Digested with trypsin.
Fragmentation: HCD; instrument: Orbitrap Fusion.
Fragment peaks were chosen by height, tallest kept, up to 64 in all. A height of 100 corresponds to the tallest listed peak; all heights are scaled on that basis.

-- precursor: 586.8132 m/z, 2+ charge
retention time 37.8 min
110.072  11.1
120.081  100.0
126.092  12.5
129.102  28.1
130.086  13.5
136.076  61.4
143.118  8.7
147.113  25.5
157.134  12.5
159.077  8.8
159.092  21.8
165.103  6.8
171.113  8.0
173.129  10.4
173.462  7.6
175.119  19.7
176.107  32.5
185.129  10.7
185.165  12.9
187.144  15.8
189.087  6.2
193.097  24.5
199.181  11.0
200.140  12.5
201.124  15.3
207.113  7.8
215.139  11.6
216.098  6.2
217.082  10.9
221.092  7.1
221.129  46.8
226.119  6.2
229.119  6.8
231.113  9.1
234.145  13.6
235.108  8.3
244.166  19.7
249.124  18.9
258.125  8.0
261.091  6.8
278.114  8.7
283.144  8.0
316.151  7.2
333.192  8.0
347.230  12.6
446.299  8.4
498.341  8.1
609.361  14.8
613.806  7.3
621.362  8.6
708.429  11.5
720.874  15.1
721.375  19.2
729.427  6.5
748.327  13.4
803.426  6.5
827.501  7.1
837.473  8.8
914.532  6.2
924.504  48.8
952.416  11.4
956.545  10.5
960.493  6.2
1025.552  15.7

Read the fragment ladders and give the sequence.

The precursor at m/z 586.8132, charge 2+, has a neutral mass of 1171.612 Da.

y ions in order from the C-terminus, measured from water plus a proton (19.018):
y1 147.113: +128.095 = K
y2 234.145: +87.032 = S
y3 347.230: +113.085 = L/I
y4 446.299: +99.069 = V
y5 609.361: +163.062 = Y
y6 708.429: +99.068 = V
y7 837.473: +129.044 = E
y8 924.504: +87.031 = S
y9 1025.552: +101.048 = T
The gap from the last y ion to the whole peptide (MH+) is 147.07, which corresponds to F

The spectrum is assigned to FTSEVYVLSK, calculated mass 1171.612 Da. Note that the steps do not separate L from I.

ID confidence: 0.99
Identified fragments:
120.081,imm F
129.102,y1-H2O
130.086,y1-NH3
136.076,imm Y
147.113,y1
173.129,internal LS-CO
189.087,internal TS
201.124,internal LS
217.082,internal SE
221.129,a2
229.119,internal EV
231.113,b2-H2O
234.145,y2
249.124,b2
316.151,internal SEV
347.230,y3
446.299,y4
609.361,y5
708.429,y6
837.473,y7
924.504,y8
1025.552,y9